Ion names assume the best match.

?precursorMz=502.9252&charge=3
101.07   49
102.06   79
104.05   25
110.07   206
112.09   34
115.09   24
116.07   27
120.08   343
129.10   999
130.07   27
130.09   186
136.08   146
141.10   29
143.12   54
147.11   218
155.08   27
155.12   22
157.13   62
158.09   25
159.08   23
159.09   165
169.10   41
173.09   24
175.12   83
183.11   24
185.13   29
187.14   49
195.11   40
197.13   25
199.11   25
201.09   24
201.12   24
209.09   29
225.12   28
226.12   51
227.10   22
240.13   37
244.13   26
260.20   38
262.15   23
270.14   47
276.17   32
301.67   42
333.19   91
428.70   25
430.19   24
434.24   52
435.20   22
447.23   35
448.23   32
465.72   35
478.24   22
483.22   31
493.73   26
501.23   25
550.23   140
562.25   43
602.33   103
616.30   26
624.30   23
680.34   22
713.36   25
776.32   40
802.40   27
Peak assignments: 102.06 imm. E; 120.08 imm. F; 129.10 y1-H2O; 130.09 y1-NH3; 147.11 y1; 159.09 imm. W; 270.14 int(PAT); 276.17 b2; 301.67 y5²⁺; 333.19 y2; 430.19 int(KEGD); 434.24 y3; 602.33 y5; 616.30 y11²⁺; 680.34 y12²⁺; 713.36 y6-H2O; 802.40 y7
Proposed sequence: FKEGDKAEPATWK
Match probability: 99%
Modified residues: none
Elemental formula: C69H103N17O21
Theoretical neutral mass: 1505.7514 Da
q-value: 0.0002
Taxon: Homo sapiens
Neutral mass: 1505.754 Da
Stretches of unproven order: E3-K6, A7-E8, P9-A10

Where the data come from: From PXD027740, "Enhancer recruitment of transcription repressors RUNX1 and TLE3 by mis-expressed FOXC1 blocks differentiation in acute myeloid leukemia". Organism(s): Homo sapiens. Recorded for this sample: strain: Fujioka; material: cultured cells, crosslinked nuclear lysate; clinical group: acute myeloid leukemia; treatment: FOXC1 antibody pull-down; extract: RIME immunoprecipitate. Digested with trypsin. For these measurements the instrument was Q Exactive and fragmentation was done by HCD.